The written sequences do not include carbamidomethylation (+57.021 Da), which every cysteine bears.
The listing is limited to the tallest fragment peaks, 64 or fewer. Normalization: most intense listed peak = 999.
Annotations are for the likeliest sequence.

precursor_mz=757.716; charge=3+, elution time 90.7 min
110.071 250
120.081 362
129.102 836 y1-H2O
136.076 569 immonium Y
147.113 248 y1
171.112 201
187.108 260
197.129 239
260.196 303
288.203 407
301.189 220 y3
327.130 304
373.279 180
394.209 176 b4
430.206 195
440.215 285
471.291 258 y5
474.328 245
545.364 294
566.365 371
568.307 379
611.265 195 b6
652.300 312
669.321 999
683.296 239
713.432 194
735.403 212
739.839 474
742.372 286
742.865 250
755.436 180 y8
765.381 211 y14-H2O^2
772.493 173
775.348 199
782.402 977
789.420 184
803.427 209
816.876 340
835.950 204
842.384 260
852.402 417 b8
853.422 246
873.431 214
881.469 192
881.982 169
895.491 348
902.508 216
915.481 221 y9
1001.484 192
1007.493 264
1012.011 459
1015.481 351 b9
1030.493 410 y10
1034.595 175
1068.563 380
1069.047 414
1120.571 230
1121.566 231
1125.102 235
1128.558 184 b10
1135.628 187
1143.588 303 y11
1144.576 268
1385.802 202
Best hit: PAPQGCLQYILDCNGIAVGPK
Match probability: 99%
Modified residues: only the fixed ones
Formula: C99H159N27O30S2
Monoisotopic mass: 2270.1188 Da
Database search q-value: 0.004
Protein: Synapsin-2 (Syn2, A6IKY0)
Taxon: Rattus norvegicus
Neutral mass: 2270.126 Da
Residues the ladder does not order: P1-Q4, G5-C6, L7-Q8, N14-I16, A17-V18, G19-P20

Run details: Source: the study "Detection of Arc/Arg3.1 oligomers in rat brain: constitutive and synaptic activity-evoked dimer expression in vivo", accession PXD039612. The sample was sourced from Rattus norvegicus. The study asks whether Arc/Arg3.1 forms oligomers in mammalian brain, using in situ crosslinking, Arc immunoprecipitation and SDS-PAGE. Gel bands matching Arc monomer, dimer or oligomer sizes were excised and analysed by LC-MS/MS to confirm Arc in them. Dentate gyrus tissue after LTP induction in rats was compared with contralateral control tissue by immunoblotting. DSG-crosslinked tissue lysates immunoprecipitated (anti-Arc antibody or nanobody), SDS-PAGE, Coomassie-stained bands excised, in-gel trypsin digest; nanoLC C18 with Exploris 480, FAIMS (CV -45/-65 V), DDA. The peptides result from digestion with trypsin. The instrument in this experiment was Orbitrap Exploris 480; ions were fragmented by HCD.